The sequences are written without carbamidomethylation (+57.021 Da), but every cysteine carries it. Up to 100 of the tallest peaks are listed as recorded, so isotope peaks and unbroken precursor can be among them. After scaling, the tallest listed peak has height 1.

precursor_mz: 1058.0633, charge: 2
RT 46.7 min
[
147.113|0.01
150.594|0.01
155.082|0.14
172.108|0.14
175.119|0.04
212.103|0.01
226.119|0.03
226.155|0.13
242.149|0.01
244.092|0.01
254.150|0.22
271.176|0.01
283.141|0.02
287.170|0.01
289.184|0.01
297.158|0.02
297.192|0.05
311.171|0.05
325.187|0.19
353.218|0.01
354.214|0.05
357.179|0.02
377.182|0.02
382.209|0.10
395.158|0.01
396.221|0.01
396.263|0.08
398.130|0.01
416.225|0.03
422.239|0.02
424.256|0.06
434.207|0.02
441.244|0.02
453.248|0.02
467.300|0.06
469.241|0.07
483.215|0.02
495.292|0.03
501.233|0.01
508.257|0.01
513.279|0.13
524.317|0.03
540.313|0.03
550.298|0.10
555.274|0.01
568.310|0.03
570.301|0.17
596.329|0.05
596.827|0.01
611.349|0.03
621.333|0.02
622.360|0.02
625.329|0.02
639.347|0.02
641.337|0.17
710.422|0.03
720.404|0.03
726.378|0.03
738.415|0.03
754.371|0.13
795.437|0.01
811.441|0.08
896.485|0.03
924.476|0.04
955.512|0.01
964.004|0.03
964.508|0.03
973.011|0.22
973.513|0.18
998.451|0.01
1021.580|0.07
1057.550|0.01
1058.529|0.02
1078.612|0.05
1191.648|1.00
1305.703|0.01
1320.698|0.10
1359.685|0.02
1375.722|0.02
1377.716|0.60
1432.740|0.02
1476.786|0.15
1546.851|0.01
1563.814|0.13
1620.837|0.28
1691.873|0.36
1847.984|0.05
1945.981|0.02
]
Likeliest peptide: GLPGVAGSVGEP[+15.9949]GPLGIAGPP[+15.9949]GAR [75%]
Precursor neutral mass: 2114.112 Da
Ion assignments:
* 155.082 = internal PG
* 175.119 = y1
* 226.119 = internal AGP
* 242.149 = internal GIA
* 254.150 = internal PGV
* 297.192 = a4
* 325.187 = b4
* 382.209 = internal PGVAG
* 396.263 = a5
* 416.225 = y4
* 424.256 = b5
* 467.300 = a6
* 469.241 = internal PGVAGS
* 495.292 = b6
* 513.279 = y5
* 570.301 = y6
* 596.329 = y13++
* 596.827 = y13++ iso1
* 611.349 = a8
* 621.333 = b8-H2O
* 639.347 = b8
* 641.337 = y7
* 710.422 = a9
* 720.404 = b9-H2O
* 738.415 = b9
* 795.437 = b10
* 811.441 = y9
* 896.485 = a11
* 924.476 = b11
* 964.004 = y22-H2O++
* 964.508 = y22-H2O++ iso1
* 973.011 = y22++
* 973.513 = y22++ iso1
* 1021.580 = y11
* 1191.648 = y13
* 1320.698 = y14
* 1377.716 = y15
* 1476.786 = y16
* 1563.814 = y17
* 1620.837 = y18
* 1691.873 = y19

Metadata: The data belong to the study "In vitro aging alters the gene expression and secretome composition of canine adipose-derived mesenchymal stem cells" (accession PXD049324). The specimen is from Canis lupus familiaris. The sample: strain: adipose-derived mesenchymal stem cells; material: secretome (conditioned culture medium); health: healthy donor; medium: serum-free DMEM low glucose, 48 h; extract: TCA/deoxycholate protein precipitation, trypsin digest. Proteins were cut into peptides with trypsin. MS instrument: Q Exactive Plus.